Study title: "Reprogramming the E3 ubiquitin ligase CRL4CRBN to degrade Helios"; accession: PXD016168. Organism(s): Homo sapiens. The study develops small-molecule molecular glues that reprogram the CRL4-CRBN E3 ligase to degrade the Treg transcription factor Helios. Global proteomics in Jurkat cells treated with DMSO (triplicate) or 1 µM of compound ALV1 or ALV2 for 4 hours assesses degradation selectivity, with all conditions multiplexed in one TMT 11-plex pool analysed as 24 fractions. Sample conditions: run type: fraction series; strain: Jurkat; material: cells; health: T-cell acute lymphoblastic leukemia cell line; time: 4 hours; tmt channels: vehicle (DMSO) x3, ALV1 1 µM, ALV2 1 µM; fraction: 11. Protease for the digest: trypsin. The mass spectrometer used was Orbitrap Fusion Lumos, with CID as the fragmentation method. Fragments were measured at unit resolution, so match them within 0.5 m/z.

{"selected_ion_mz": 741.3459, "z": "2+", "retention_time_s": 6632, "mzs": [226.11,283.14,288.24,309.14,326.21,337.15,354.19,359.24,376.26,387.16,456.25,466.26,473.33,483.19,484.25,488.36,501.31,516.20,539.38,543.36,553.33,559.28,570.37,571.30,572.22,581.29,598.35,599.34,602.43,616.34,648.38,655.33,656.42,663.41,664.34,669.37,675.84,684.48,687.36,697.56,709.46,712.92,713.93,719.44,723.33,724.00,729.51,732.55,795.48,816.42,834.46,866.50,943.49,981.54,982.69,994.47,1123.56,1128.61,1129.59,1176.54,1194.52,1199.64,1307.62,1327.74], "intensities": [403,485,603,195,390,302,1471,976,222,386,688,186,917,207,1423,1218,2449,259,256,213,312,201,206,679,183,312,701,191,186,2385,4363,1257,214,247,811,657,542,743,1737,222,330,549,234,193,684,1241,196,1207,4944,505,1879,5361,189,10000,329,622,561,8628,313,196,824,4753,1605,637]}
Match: GPQAFDAFC(cam)EALR
Reliability: confident, 99%
PTMs: carbamidomethylation on C9; Precursor error: +0.2 ppm; Share of listed intensity explained: 86%; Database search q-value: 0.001; Source protein: Caspase-2 (CASP2, P42575); Taxon: Homo sapiens; Order not fixed by the main ion series: none
What each peak is:
mz,ion
283.14,b3+
288.24,y2+
326.21,a4+
337.15,b4-NH3+
354.19,b4+
359.24,y3+
473.33,a5+
484.25,b5-NH3+
488.36,y4+
501.31,b5+
598.35,b6-H2O+
616.34,b6+
648.38,y5+
655.33,y11-H2O++
664.34,y11++
669.37,b7-H2O+
687.36,b7+
712.92,y12++
732.55,prec-H2O++
795.48,y6+
816.42,b8-H2O+
834.46,b8+
866.50,y7+
981.54,y8+
982.69,y8+ 13C
994.47,b9+
1123.56,b10+
1128.61,y9+
1129.59,y9+ 13C
1176.54,b11-H2O+
1194.52,b11+
1199.64,y10+
1307.62,b12+
1327.74,y11+